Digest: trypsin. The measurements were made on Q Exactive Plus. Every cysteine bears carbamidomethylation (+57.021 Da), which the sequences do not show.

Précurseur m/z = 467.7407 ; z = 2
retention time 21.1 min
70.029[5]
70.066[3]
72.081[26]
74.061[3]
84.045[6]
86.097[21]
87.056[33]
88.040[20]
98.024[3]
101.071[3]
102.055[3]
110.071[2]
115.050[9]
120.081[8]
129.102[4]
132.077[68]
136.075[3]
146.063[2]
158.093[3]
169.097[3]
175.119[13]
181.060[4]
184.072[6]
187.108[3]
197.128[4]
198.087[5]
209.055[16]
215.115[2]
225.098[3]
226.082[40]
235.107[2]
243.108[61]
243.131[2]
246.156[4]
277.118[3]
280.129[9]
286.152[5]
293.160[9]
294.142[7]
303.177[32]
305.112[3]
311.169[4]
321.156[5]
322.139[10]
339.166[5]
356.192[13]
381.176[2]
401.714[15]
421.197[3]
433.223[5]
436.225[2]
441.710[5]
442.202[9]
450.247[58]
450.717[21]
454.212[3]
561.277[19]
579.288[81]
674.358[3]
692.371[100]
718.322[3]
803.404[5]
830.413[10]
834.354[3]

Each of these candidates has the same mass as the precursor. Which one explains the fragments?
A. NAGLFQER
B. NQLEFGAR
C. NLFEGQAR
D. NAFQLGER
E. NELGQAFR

B

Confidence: firm
Annotation: y1 at 175.119 | y2 at 246.156 | y3 at 303.177 | y4 at 450.247 | y5 at 579.288 | y6 at 692.371 | b2 at 243.108 | b3 at 356.192 | y1-17 at 158.093 | y3-17 at 286.152 | y4-17 at 433.223 | y5-18 at 561.277 | y6-18 at 674.358 | y7-17 at 803.404 | y7-18(2+) at 401.714 | b2-18 at 225.098 | b2-17 at 226.082 | b3-17 at 339.166 | a1 at 87.056 | a2 at 215.115 | int. EF at 277.118 | imm E-18 at 84.045 | imm L/I at 86.097 | imm Q at 101.071 | imm E at 102.055 | imm F at 120.081